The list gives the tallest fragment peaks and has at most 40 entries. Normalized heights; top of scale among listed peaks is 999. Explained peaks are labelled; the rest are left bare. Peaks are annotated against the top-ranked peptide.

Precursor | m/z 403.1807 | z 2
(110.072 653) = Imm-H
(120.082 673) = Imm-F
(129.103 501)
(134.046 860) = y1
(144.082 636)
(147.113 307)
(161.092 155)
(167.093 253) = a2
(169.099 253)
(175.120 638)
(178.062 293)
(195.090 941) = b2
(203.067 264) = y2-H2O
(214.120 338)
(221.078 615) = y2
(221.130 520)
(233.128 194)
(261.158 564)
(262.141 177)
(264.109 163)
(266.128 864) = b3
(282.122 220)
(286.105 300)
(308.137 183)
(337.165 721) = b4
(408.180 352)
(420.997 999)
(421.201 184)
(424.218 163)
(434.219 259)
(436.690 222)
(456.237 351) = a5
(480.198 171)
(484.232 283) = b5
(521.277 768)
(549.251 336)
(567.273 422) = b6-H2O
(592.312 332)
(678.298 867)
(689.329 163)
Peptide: GHAAFTSD
Assignment confidence: 0.99
Modifications: none | Chemical formula: C34H48N10O13 | Mass error: +8.2 ppm | Intensity explained: 40% | Cleavages seen: 6 of 7 | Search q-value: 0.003 | Protein: Glutathione reductase, mitochondrial (GSR, P00390) | Location: 172-179 | Measured neutral mass: 804.347 Da | Specificity: one end was not made by the enzyme

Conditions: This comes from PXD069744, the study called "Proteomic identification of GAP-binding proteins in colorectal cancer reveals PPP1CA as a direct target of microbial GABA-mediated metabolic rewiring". Derived from Homo sapiens. Cleavage enzyme: trypsin. Fragmentation: HCD; instrument: Orbitrap Fusion Lumos.